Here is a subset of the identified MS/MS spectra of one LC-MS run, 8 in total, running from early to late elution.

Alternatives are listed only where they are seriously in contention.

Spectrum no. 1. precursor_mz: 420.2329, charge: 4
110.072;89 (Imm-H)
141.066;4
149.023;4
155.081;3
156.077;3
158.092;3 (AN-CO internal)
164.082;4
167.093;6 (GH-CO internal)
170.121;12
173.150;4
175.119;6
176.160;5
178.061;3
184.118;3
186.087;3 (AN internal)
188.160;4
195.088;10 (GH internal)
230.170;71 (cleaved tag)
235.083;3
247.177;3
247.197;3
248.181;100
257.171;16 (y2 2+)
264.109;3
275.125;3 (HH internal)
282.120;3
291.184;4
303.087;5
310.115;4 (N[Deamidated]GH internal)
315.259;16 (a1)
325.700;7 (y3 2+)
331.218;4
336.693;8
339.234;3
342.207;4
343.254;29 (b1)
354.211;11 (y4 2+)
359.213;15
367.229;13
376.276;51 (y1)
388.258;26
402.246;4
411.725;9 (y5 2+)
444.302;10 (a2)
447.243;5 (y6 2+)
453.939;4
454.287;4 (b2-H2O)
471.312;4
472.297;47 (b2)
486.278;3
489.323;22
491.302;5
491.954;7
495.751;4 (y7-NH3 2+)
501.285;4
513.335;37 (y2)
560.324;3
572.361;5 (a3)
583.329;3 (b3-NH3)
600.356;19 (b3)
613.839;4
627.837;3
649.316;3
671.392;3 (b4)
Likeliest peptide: [TMT6plex]-IEQANAN[Deamidated]GHHK[TMT6plex], fairly confident

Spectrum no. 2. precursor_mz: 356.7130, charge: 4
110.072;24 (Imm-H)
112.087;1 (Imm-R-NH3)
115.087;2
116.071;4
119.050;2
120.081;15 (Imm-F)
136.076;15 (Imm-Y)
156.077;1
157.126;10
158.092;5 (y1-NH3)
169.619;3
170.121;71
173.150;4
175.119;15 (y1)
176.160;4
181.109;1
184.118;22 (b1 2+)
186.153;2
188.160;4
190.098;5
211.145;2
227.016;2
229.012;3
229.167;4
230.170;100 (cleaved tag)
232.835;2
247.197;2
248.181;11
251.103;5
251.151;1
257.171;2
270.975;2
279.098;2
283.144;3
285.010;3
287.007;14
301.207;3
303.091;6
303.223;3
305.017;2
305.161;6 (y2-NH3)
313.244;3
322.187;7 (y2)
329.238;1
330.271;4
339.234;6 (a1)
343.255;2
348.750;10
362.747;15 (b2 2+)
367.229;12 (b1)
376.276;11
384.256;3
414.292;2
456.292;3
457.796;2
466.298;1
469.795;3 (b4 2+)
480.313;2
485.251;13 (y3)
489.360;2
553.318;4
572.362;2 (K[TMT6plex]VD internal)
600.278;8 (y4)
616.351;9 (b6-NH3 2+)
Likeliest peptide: [TMT6plex]-HK[TMT6plex]VDYFR via the M+1 peak, confident

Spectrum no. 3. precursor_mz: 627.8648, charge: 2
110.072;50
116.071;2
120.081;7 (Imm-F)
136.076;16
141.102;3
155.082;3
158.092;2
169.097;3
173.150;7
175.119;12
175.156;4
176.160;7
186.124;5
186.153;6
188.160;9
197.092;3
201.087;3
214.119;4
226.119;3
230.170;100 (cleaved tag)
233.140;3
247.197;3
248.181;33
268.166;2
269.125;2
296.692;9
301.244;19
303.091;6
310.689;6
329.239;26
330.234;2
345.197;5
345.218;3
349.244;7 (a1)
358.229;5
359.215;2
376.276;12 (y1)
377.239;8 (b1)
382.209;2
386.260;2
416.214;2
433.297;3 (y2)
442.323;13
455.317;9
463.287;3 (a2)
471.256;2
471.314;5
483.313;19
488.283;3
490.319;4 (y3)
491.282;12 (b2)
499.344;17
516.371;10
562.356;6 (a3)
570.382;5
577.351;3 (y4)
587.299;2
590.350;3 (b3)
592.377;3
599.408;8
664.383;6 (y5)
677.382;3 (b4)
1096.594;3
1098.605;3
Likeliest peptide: [TMT6plex]-FNVSSGGK[TMT6plex] via the M+1 peak, fairly confident

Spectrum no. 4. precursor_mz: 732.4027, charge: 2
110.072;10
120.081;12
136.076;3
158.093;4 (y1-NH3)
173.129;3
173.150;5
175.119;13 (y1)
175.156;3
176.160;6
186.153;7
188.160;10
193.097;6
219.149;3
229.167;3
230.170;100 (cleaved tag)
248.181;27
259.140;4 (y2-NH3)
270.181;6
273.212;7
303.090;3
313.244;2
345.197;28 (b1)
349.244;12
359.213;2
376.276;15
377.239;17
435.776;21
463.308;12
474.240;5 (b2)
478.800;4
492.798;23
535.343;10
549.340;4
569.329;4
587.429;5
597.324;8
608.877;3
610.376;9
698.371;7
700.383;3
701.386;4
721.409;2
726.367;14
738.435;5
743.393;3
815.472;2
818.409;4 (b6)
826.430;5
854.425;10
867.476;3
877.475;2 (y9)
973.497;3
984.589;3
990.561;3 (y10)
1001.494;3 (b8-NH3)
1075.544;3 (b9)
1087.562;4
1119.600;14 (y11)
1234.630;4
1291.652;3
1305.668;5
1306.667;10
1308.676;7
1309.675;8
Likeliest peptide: [TMT6plex]-N[Deamidated]EISGSLSGLTR, confident

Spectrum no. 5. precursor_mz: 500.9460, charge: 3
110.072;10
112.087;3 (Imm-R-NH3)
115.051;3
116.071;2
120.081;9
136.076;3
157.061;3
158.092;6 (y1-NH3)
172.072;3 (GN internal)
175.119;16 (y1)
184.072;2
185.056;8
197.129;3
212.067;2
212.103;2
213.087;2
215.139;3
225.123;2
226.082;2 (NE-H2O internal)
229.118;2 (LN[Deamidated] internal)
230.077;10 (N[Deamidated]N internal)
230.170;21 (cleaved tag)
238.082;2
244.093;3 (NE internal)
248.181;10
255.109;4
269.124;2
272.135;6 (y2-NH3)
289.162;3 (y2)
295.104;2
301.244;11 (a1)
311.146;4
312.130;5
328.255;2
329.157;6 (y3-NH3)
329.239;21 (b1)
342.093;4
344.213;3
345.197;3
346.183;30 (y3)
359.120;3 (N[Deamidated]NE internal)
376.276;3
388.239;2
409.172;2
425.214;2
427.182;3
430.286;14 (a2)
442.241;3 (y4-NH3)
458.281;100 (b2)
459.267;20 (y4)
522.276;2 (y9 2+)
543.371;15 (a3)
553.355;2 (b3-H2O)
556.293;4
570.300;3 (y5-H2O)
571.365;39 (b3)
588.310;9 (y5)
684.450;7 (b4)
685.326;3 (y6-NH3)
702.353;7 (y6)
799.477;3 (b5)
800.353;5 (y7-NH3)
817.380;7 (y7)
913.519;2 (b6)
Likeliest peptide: [TMT6plex]-VEILN[Deamidated]NELGNR, confident

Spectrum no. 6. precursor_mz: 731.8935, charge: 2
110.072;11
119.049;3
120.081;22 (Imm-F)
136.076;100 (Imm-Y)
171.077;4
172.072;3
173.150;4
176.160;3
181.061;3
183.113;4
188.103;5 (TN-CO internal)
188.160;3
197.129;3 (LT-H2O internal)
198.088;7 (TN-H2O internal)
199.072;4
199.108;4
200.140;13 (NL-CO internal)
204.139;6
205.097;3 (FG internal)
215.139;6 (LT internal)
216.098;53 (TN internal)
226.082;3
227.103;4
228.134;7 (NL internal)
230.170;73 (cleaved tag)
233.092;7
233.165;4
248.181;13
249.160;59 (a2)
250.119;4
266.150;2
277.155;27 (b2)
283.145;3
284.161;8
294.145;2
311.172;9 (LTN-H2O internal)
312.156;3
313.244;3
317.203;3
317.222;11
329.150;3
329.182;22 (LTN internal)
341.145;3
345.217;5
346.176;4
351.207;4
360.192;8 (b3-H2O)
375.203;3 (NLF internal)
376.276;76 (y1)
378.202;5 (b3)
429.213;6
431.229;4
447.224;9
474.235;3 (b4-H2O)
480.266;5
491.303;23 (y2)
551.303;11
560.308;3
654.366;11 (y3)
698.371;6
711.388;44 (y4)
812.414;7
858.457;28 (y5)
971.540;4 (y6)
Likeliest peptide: YLTNLFGYDK[TMT6plex], confident

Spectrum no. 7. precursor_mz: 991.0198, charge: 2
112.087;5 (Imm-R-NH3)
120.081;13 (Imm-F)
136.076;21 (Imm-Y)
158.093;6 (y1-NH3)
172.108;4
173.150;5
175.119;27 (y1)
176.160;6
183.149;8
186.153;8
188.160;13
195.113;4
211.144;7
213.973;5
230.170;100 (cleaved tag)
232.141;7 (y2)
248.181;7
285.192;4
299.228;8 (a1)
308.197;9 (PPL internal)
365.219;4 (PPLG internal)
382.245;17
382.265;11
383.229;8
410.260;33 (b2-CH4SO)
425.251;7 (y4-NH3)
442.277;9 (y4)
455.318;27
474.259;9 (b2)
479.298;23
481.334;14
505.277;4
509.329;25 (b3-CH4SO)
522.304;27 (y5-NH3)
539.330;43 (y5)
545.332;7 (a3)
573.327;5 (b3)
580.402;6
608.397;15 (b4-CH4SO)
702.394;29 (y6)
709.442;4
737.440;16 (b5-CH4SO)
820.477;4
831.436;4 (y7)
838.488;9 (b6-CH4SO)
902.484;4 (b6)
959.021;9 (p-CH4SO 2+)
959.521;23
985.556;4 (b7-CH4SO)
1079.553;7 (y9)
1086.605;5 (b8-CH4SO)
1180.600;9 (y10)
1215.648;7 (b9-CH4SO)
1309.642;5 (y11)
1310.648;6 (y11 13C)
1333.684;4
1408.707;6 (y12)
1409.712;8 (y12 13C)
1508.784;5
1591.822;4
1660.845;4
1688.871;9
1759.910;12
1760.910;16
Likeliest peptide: [TMT6plex]-PM[Oxidation]VVETFTEYPPLGR, confident

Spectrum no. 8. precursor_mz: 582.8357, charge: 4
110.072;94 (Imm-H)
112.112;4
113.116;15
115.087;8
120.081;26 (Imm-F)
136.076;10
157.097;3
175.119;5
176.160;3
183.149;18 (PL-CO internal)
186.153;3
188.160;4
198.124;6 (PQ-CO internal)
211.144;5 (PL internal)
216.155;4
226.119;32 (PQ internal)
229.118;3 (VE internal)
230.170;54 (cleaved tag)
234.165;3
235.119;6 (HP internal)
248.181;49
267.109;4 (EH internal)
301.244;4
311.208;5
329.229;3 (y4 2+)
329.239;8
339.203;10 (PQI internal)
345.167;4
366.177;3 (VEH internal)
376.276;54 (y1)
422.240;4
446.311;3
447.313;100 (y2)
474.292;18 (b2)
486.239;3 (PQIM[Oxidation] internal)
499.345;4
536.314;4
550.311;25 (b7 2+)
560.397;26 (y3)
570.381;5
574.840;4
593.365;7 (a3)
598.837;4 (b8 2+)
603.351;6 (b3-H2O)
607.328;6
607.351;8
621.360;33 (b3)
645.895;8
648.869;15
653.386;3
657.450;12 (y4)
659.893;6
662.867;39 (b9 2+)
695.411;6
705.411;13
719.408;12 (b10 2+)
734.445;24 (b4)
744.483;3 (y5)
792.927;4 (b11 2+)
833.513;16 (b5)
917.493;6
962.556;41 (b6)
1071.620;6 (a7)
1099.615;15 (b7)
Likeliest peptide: [TMT6plex]-PFFIVEHPQIM[Oxidation]SPLAK[TMT6plex], confident

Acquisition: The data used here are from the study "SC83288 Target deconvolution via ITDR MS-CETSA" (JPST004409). Sample origin: Plasmodium falciparum. Target deconvolution of the antimalarial compound SC83288 in live Plasmodium falciparum using isothermal dose-response mass spectrometry cellular thermal shift assay (ITDR-MS-CETSA). Cells were treated with a 10-point drug concentration range plus DMSO, heated at one of four temperatures (37, 50, 55, 60 °C), and the dose series was multiplexed by TMT labelling and split into 20 high-pH fractions per temperature. Recorded for this sample: run type: fraction series; material: live cells; treatment: SC83288 dose series and vehicle (DMSO); thermal challenge temperature: 37 °C; TMT channels: 10-point SC83288 concentration range and DMSO; fraction: 8. The peptides result from digestion with trypsin. How were the spectra acquired? On Q Exactive, using HCD.